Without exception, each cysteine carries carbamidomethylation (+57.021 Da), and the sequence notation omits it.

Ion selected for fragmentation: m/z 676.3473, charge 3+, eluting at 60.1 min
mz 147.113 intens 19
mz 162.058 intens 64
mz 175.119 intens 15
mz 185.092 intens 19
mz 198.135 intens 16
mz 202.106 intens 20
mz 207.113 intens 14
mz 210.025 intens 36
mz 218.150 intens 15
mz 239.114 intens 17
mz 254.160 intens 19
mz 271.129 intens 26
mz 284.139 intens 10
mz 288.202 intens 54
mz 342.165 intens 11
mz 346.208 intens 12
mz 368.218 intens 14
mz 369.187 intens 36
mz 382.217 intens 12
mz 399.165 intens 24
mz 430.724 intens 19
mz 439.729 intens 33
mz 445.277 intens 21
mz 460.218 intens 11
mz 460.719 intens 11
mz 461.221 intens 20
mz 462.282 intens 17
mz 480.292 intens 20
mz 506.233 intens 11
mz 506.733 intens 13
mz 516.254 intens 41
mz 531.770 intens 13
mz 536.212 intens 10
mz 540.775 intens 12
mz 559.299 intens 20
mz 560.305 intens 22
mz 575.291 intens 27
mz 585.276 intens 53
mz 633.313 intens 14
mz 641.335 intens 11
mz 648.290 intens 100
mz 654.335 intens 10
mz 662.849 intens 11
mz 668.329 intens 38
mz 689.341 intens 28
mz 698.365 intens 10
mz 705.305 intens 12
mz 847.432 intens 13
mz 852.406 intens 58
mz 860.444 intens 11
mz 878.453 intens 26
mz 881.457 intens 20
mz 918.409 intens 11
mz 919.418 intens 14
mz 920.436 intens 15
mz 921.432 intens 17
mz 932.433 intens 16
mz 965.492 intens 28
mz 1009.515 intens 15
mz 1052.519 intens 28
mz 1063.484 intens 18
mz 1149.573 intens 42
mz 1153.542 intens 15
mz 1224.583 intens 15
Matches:
- HTKLPWDPSLYEDVQAK (high, 99%)
Modifications: none | Formula: C93H139N23O28 | Precursor error: +2.0 ppm | Matched intensity: 35% | Bonds covered: 13 of 16 | Taxon: Ectocarpus siliculosus | Residues whose order the peaks leave open: H1-T2, K3-L4, P5-W6
Peaks accounted for:
mz 147.113 intens 19 = y1
mz 162.058 intens 64 = unassigned
mz 175.119 intens 15 = unassigned
mz 185.092 intens 19 = unassigned
mz 198.135 intens 16 = unassigned
mz 202.106 intens 20 = unassigned
mz 207.113 intens 14 = unassigned
mz 210.025 intens 36 = unassigned
mz 218.150 intens 15 = y2
mz 239.114 intens 17 = b2
mz 254.160 intens 19 = unassigned
mz 271.129 intens 26 = unassigned
mz 284.139 intens 10 = unassigned
mz 288.202 intens 54 = unassigned
mz 342.165 intens 11 = unassigned
mz 346.208 intens 12 = y3
mz 368.218 intens 14 = unassigned
mz 369.187 intens 36 = unassigned
mz 382.217 intens 12 = b6^2+
mz 399.165 intens 24 = int(PWD)
mz 430.724 intens 19 = b7-H2O^2+
mz 439.729 intens 33 = b7^2+
mz 445.277 intens 21 = y4
mz 460.218 intens 11 = unassigned
mz 460.719 intens 11 = unassigned
mz 461.221 intens 20 = unassigned
mz 462.282 intens 17 = b4-H2O
mz 480.292 intens 20 = b4
mz 506.233 intens 11 = unassigned
mz 506.733 intens 13 = unassigned
mz 516.254 intens 41 = unassigned
mz 531.770 intens 13 = b9^2+
mz 536.212 intens 10 = unassigned
mz 540.775 intens 12 = unassigned
mz 559.299 intens 20 = unassigned
mz 560.305 intens 22 = y5
mz 575.291 intens 27 = y10^2+
mz 585.276 intens 53 = unassigned
mz 633.313 intens 14 = unassigned
mz 641.335 intens 11 = unassigned
mz 648.290 intens 100 = unassigned
mz 654.335 intens 10 = unassigned
mz 662.849 intens 11 = unassigned
mz 668.329 intens 38 = unassigned
mz 689.341 intens 28 = y6
mz 698.365 intens 10 = unassigned
mz 705.305 intens 12 = int(PSLYED)
mz 847.432 intens 13 = unassigned
mz 852.406 intens 58 = y7
mz 860.444 intens 11 = b7-H2O
mz 878.453 intens 26 = b7
mz 881.457 intens 20 = unassigned
mz 918.409 intens 11 = unassigned
mz 919.418 intens 14 = unassigned
mz 920.436 intens 15 = unassigned
mz 921.432 intens 17 = unassigned
mz 932.433 intens 16 = unassigned
mz 965.492 intens 28 = y8
mz 1009.515 intens 15 = unassigned
mz 1052.519 intens 28 = y9
mz 1063.484 intens 18 = unassigned
mz 1149.573 intens 42 = y10
mz 1153.542 intens 15 = unassigned
mz 1224.583 intens 15 = unassigned

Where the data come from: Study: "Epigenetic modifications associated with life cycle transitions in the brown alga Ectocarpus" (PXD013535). The sample analysed here came from Ectocarpus siliculosus. Experimental condition: strain: Ec32; material: histones from isolated nuclei; extract: acid-extracted histones, SDS-PAGE gel band, protease digest. Protease used: trypsin. Spectra were acquired by HCD fragmentation; the instrument was Q Exactive HF-X.